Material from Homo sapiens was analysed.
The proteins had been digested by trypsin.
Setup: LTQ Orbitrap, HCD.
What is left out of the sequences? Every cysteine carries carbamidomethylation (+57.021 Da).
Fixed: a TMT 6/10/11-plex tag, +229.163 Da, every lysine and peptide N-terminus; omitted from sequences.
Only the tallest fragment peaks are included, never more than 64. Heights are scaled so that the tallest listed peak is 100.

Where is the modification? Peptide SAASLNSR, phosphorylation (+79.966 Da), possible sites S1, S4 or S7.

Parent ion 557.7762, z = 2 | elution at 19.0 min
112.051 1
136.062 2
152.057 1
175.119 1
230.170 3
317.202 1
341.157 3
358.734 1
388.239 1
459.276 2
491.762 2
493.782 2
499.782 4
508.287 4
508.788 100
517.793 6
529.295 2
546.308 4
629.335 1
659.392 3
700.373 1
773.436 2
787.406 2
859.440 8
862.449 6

S7 is the modified position, so the peptide reads SAASLNS(ph)R. Take b_4 at 546.308, b_5 at 659.392 and b_6 at 773.436: this evidence fits S7 and not S4. S7 accounts for b_4 at 546.308, b_5 at 659.392 and b_6 at 773.436, which S1 cannot do.

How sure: confident
Ion assignments: y_1 (175.119), cleaved tag (230.170), b_1 (317.202), b_2 (388.239), b_3 (459.276), precursor-H3PO4^2+ (508.788), b_4 (546.308), y_6-H3PO4 (629.335), b_5 (659.392), y_7-H3PO4 (700.373), b_6 (773.436)